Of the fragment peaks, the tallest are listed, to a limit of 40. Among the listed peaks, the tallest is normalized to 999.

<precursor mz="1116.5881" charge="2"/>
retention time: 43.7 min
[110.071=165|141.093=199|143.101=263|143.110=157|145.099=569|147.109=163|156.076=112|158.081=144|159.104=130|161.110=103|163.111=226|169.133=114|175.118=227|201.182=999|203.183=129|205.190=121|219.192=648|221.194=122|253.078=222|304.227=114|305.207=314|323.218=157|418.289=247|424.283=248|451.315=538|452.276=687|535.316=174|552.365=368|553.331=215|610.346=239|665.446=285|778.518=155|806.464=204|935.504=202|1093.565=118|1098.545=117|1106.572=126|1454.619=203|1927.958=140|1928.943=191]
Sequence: (itraq8)-FTGPVEEC(cam)DDILTK(itraq8) - near certain, 99%
PTMs: an iTRAQ 8-plex tag on the N-terminus, carbamidomethylation on C8 and an iTRAQ 8-plex tag on K14 | Precursor mass error: +0.5 ppm | Explained intensity: 39% | Cleavages seen: 9 of 13 | Measured neutral mass: 2231.162 Da | Order taken from the database: P4-V5, E7-D10
Peak assignments:
[110.071=165 "?"|141.093=199 "?"|143.101=263 "?"|143.110=157 "?"|145.099=569 "?"|147.109=163 "?"|156.076=112 "?"|158.081=144 "?"|159.104=130 "?"|161.110=103 "?"|163.111=226 "?"|169.133=114 "?"|175.118=227 "?"|201.182=999 "?"|203.183=129 "?"|205.190=121 "?"|219.192=648 "?"|221.194=122 "?"|253.078=222 "?"|304.227=114 "?"|305.207=314 "intact tag"|323.218=157 "?"|418.289=247 "?"|424.283=248 "a1"|451.315=538 "y1"|452.276=687 "b1"|535.316=174 "b2-H2O"|552.365=368 "y2"|553.331=215 "b2"|610.346=239 "b3"|665.446=285 "y3"|778.518=155 "y4"|806.464=204 "b5"|935.504=202 "b6"|1093.565=118 "?"|1098.545=117 "?"|1106.572=126 "?"|1454.619=203 "b10"|1927.958=140 "?"|1928.943=191 "?"]

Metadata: Derived from Penaeus vannamei. Conditions of this sample: material: hepatopancreas; treatment: white spot syndrome virus infection; time: 12 h post infection. The digestion used trypsin. Spectra from Q Exactive HF.